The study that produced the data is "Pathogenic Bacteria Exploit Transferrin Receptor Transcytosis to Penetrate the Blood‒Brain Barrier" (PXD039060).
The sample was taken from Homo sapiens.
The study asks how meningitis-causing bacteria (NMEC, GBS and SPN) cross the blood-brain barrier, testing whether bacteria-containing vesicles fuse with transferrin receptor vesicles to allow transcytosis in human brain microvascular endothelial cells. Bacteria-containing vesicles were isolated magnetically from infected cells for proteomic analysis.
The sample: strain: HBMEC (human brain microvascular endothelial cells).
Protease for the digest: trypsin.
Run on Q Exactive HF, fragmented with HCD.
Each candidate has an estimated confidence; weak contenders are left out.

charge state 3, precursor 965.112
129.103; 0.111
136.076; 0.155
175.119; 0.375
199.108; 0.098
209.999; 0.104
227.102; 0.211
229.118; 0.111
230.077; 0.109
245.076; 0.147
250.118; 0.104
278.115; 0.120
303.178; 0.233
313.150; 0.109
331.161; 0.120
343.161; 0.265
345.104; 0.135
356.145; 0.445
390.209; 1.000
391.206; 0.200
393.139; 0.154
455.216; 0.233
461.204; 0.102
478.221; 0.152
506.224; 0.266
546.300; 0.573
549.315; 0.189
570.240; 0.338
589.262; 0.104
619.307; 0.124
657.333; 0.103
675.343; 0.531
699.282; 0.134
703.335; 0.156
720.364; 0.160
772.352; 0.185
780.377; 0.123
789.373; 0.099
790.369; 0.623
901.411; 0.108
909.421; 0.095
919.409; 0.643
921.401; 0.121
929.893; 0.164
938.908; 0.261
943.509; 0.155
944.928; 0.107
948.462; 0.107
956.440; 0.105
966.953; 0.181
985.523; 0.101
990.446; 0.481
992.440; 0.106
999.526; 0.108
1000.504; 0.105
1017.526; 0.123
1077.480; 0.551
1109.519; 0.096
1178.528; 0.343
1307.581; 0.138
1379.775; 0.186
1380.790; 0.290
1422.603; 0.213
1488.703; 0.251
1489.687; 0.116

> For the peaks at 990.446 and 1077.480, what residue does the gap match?
The gap amounts to 87.034; the matching residue is serine (S) at residue mass 87.032.

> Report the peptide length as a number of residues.
26 amino acid residues.

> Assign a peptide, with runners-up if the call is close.
LDNYLTSPLPEEVDETSAEDEGVSQR [0.99]

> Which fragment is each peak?
y3 = 390.209, y8 = 919.409, y7 = 790.369, y5 = 546.300, y10 = 1077.480, y6 = 675.343, y9 = 990.446, internal PEE = 356.145, y1 = 175.119, y11 = 1178.528, internal PEEVD = 570.240, b4 = 506.224, b3 = 343.161, y17++ = 938.908, y2 = 303.178, internal PEEV = 455.216, y13 = 1422.603, internal PE = 227.102, y7-H2O = 772.352, y17-H2O++ = 929.893, b6-NH3 = 703.335, imm(Y) = 136.076, internal DNY = 393.139, internal DE = 245.076, y12 = 1307.581, internal PEEVDE = 699.282, b5 = 619.307, b9 = 1017.526, internal NY = 278.115, b2 = 229.118, internal DN = 230.077, b9-NH3 = 1000.504, internal NY-CO = 250.118, y6-H2O = 657.333, b7-H2O = 789.373, internal PE-CO = 199.108

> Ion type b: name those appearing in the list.
b2, b3, b4, b5 and b9.

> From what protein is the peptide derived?
Chloride intracellular channel protein 1 (CLIC1, O00299), residues 140 to 165.

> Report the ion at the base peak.
At m/z 390.209: y3, corresponding to the last 3 residues (SQR), charge 1+.

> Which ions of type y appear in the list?
y1, y2, y3, y5, y6, y7, y8, y9, y10, y11, y12, y13 and y17.